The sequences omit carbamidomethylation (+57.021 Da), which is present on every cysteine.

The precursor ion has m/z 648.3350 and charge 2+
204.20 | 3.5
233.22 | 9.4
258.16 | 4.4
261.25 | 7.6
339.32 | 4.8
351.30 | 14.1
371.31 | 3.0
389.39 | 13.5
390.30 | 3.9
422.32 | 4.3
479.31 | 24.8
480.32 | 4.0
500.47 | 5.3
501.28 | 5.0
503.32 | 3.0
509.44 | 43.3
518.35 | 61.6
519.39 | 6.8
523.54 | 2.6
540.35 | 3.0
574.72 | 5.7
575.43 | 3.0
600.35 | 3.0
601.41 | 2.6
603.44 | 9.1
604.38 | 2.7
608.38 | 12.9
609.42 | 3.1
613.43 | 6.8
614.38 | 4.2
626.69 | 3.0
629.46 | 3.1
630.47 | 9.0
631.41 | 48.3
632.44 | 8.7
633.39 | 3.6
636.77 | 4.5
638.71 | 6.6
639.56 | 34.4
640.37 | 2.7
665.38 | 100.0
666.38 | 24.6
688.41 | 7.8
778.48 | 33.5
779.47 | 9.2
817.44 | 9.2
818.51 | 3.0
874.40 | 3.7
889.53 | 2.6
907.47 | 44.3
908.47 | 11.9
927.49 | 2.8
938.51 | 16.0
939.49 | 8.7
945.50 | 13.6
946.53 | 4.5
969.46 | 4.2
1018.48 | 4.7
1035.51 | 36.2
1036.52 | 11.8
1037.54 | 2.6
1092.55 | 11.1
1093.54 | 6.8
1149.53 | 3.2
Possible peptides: {"FLQELGEGAFGK": "99%"}
Formula: C60H90N14O18
Theoretical neutral mass: 1294.6558 Da
Mass error: -0.2 ppm
Bonds covered: 10 of 11
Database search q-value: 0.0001
Order not shown by the fragments: F1-L2
Peak identities:
y7+	665.38
b4+	518.35
b5+	631.41
y9+	907.47
y10-H2O++	509.44
y10+	1035.51
p-H2O++	639.56
y8+	778.48
y5+	479.31
y7+ isotope	666.38
y3+	351.30
b9+	945.50
b3+	389.39
y6+	608.38
y9+ isotope	908.47
y10+ isotope	1036.52
b10+	1092.55
a2+	233.22
b7+	817.44
y8+ isotope	779.47
a5+	603.44
b5+ isotope	632.44
b6+	688.41
b2+	261.25
b4+ isotope	519.39
b10+ isotope	1093.54
b5-H2O+	613.43
y10-NH3+	1018.48
b9+ isotope	946.53
y4+	422.32
y5+ isotope	480.32
b3+ isotope	390.30
b8+	874.40
y2+	204.20
b11+	1149.53
y6+ isotope	609.42
b7+ isotope	818.51
b3-H2O+	371.31
b9-H2O+	927.49
y9-H2O+	889.53

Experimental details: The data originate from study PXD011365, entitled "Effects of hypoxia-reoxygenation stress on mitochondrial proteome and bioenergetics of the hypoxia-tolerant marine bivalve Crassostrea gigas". Taxon: Magallana gigas. Experimental condition: material: gill mitochondria; extract: phosphoprotein-enriched mitochondrial proteins. Proteins were cut into peptides with trypsin. Fragment masses are of low resolution, good to about 0.5 m/z.